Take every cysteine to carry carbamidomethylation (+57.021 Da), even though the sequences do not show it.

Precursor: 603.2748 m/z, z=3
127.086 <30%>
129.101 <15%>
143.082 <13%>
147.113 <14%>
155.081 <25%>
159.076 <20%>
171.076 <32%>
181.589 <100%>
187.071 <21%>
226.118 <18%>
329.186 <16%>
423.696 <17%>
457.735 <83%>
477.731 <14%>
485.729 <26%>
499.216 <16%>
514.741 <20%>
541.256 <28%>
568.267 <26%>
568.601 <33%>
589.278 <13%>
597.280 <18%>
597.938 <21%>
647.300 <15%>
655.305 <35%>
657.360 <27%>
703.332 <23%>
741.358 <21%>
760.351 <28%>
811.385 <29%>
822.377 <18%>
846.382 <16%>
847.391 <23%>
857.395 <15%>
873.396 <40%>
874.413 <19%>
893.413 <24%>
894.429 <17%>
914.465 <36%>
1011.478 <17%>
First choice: GEPGSAGPQGPP[+15.9949]GPSGEEGK [0.30]
Observed mass: 1806.803 Da
Matched peaks: 129.101: y(1)-H2O, 147.113: y(1), 159.076: a(2), 187.071: b(2), 226.118: int AGP, 485.729: y(10)^2+, 499.216: b(6), 541.256: y(18)^3+, 597.280: precursor-H2O^3+, 655.305: y(14)^2+, 703.332: y(7), 760.351: y(8), 811.385: y(18)^2+, 873.396: y(9)

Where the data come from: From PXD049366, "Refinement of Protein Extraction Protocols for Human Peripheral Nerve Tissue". The sample under study is from Homo sapiens. Recorded for this sample: material: sural nerve tissue, fresh frozen; extract: 8 M urea, Bioruptor sonication. Protein digestion was performed with trypsin. The instrument was Orbitrap Eclipse, and the fragmentation method was HCD.